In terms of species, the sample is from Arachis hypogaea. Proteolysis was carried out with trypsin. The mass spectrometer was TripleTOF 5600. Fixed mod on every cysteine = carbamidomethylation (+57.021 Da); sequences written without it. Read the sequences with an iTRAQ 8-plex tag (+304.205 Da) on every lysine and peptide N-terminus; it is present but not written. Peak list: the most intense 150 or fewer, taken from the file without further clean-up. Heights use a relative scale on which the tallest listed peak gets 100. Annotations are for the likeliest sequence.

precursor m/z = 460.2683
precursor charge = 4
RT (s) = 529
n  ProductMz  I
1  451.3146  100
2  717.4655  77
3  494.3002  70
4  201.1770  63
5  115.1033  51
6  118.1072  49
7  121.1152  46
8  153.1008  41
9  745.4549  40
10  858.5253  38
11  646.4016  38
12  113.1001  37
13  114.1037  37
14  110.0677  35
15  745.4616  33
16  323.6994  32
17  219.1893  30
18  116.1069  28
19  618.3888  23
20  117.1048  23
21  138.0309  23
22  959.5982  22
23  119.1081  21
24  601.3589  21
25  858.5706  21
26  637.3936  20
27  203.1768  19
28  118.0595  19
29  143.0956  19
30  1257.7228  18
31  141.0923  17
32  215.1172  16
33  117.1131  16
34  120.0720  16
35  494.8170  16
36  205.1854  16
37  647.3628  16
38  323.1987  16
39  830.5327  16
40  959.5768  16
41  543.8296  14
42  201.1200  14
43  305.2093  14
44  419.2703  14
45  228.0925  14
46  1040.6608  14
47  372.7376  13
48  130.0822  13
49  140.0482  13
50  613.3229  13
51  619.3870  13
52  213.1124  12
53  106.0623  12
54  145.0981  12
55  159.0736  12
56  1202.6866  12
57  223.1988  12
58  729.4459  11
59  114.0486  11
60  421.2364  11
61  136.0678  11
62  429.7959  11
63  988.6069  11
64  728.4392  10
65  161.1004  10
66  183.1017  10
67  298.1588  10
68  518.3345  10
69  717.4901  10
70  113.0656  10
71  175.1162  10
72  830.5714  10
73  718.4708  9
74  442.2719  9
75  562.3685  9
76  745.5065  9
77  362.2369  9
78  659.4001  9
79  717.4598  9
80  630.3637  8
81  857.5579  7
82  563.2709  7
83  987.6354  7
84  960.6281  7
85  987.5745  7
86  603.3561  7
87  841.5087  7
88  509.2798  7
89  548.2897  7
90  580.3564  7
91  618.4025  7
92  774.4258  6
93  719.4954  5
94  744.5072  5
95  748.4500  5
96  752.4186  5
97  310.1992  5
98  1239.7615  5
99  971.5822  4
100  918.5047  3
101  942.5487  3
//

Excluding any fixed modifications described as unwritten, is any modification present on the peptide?
Modifications to report: none.

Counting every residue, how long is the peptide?
Number of residues: 11.

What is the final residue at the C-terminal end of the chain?
It is lysine (K).

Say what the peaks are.
114.1037 tag reporter, 115.1033 tag reporter, 116.1069 tag reporter, 117.1048 tag reporter, 117.1131 tag reporter, 118.1072 tag reporter, 119.1081 tag reporter, 121.1152 tag reporter, 323.6994 b3++, 451.3146 y1, 494.3002 b6++, 518.3345 b2, 543.8296 b7++, 580.3564 y2, 618.4025 a3, 637.3936 y3, 646.4016 b3, 717.4655 a4, 718.4708 a4 isotope, 728.4392 b4-NH3, 745.4616 b4, 752.4186 y4, 841.5087 b5-NH3, 959.5982 a6, 987.5745 b6

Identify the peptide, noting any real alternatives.
RGQVLEVDGEK, probability 0.99